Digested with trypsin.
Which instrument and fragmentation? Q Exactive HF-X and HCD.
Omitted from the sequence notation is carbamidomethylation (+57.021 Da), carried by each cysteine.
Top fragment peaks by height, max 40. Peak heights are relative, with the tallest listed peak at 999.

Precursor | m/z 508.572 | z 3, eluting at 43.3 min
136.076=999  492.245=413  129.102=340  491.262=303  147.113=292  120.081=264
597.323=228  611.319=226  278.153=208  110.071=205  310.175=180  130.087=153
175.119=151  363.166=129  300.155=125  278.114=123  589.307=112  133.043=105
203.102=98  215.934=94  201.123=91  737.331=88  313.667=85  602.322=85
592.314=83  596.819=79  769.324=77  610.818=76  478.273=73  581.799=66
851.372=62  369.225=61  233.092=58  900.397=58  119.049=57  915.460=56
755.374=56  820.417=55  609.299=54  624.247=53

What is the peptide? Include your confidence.
AGIHETCYNSIMK
Chance of being right: 0.99
Close rivals: none

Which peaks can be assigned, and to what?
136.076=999 [imm(Y)]  492.245=413 [?]  129.102=340 [y1-H2O+]  491.262=303 [?]  147.113=292 [y1+]  120.081=264 [?]
597.323=228 [?]  611.319=226 [?]  278.153=208 [y2+]  110.071=205 [imm(H)]  310.175=180 [?]  130.087=153 [y1-NH3+]
175.119=151 [?]  363.166=129 [?]  300.155=125 [?]  278.114=123 [?]  589.307=112 [?]  133.043=105 [imm(C(cam))]
203.102=98 [?]  215.934=94 [?]  201.123=91 [?]  737.331=88 [?]  313.667=85 [?]  602.322=85 [?]
592.314=83 [y5+]  596.819=79 [?]  769.324=77 [b7+]  610.818=76 [?]  478.273=73 [y4+]  581.799=66 [?]
851.372=62 [?]  369.225=61 [?]  233.092=58 [?]  900.397=58 [?]  119.049=57 [?]  915.460=56 [?]
755.374=56 [y6+]  820.417=55 [?]  609.299=54 [b6+]  624.247=53 [?]

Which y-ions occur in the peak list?
y1, y2, y4, y5 and y6.

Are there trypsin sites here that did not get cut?
No missed cleavages.

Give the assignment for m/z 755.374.
At m/z 755.374 the ion is y6+, which denotes the last 6 residues (YNSIMK), charge 1+.

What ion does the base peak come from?
m/z 136.076 represents imm(Y), namely the immonium ion of tyrosine.